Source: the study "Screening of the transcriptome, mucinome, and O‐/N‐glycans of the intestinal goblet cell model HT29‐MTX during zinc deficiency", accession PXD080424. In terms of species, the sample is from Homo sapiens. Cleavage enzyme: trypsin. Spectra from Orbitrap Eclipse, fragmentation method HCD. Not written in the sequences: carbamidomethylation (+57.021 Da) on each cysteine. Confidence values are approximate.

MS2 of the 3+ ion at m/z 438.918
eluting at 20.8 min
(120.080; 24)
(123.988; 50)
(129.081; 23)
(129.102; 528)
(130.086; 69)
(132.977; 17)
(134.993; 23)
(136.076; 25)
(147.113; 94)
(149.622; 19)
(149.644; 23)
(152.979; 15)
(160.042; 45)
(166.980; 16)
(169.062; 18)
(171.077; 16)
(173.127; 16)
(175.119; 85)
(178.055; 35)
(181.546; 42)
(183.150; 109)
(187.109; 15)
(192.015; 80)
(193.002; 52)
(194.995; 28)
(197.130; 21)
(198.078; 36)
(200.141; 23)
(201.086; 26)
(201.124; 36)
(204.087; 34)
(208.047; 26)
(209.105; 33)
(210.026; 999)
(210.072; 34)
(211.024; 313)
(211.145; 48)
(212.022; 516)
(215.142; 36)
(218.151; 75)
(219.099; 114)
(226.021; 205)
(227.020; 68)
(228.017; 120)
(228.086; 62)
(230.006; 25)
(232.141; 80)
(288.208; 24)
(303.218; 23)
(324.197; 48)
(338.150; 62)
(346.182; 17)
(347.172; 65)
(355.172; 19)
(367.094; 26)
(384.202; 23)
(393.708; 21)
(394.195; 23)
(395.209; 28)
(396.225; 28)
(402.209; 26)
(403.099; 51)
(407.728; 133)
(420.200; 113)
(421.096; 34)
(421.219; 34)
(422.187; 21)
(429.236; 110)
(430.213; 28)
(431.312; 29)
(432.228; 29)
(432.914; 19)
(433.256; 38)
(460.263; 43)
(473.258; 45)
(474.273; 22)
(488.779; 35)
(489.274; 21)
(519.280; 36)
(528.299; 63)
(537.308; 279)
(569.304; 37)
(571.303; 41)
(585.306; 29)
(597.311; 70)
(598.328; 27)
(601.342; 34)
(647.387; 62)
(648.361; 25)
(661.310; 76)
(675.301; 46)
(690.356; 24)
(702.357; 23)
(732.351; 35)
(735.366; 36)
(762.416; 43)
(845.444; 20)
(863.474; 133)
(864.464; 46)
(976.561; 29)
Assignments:
- y1-H2O, 129.102
- y9^2, 537.308
- y7, 863.474
- y1, 147.113
- y1-NH3, 130.086
- y9-H2O^2, 528.299
- y5, 647.387
- y5^2, 324.197
- y6, 762.416
- y8^2, 488.779
- y10^2, 601.342
- y8, 976.561
- y7^2, 432.228
- y3, 431.312
- y2, 303.218
- y7-H2O, 845.444
- parent-H2O^3, 432.914
Top candidate: [+42.0106]-AKPLTDSEKRK
Confidence: 90%
Modifications: acetylation on the N-terminus; Formula: C56H99N17O19; Bonds covered: 9 of 10; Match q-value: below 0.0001; Protein: Glycogen phosphorylase, brain form (PYGB, P11216); Location: 2-12; Organism: Homo sapiens; Observed mass: 1313.732 Da; Order taken from the database: S7-E8